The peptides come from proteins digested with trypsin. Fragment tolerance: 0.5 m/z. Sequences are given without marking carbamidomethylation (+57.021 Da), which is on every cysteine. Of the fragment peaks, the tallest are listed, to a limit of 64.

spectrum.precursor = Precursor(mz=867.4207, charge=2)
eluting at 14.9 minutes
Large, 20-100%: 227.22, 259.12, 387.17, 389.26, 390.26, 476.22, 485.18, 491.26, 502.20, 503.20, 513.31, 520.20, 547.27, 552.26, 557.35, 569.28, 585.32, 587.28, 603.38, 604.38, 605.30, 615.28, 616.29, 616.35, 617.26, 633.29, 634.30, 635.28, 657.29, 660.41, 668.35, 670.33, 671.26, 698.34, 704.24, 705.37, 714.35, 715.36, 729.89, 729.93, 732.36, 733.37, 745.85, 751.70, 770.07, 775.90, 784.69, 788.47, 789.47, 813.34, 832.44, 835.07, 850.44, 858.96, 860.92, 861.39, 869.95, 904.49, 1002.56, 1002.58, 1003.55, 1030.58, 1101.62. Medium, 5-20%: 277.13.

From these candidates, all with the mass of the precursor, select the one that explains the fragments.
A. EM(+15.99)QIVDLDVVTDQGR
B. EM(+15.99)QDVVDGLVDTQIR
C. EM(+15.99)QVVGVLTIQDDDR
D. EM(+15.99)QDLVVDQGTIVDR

Option D: EM(+15.99)QDLVVDQGTIVDR. Count the b and y ions that match: 5 for A, 3 for B, 5 for C and 11 for D.

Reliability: near certain
What each peak is:
m/z 633.29: b5
m/z 732.36: b6
m/z 502.20: b4-H2O or y4
m/z 615.28: b5-H2O
m/z 715.36: b6-NH3
m/z 1101.62: y10
m/z 714.35: b6-H2O
m/z 1002.56: y9
m/z 660.41: y6
m/z 733.37: b6 M+1
m/z 259.12: b2-H2O
m/z 634.30: b5 M+1
m/z 813.34: b7-H2O
m/z 387.17: b3-H2O
m/z 605.30: a5
m/z 603.38: y5
m/z 788.47: y7
m/z 389.26: y3
m/z 585.32: y5-H2O
m/z 520.20: b4
m/z 277.13: b2